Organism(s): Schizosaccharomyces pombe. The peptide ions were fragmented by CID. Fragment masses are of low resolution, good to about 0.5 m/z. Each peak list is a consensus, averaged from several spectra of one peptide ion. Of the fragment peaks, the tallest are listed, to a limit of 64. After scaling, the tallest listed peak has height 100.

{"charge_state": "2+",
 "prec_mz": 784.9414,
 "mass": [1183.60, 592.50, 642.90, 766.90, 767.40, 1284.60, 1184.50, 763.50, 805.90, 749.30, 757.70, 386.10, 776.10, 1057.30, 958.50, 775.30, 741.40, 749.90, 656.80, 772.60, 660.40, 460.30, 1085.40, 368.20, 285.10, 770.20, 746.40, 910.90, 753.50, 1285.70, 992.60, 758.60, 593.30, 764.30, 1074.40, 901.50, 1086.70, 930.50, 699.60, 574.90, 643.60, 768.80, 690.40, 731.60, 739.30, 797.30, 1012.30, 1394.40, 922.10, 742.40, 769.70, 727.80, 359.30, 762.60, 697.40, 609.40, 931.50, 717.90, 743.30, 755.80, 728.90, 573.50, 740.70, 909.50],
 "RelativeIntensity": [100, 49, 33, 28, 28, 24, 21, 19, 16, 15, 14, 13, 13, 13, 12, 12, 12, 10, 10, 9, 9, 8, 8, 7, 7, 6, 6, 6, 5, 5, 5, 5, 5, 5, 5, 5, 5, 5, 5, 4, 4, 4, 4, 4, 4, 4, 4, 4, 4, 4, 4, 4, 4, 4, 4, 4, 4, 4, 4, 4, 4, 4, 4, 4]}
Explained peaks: y3 359.30, y4 460.30, y6 660.40, y8 901.50, y9 958.50, y10 1086.70, y11 1183.60, y11²⁺ 592.50, y12 1284.60, y12²⁺ 642.90, b3 285.10, b4 386.10, b9 909.50, b4-H2O 368.20, b8-H2O 763.50, parent-H2O²⁺ 776.10, y11 isotope 1184.50, y12 isotope 1285.70
Potential peptides:
  NGLTPQGLQSLTALR - 0.99
Calculated monoisotopic mass: 1567.8682 Da; Share of listed intensity explained: 51%; Cleavages seen: 8 of 14; Protein: Protein mss51 (mss51, Q9UTB4); Organism: Schizosaccharomyces pombe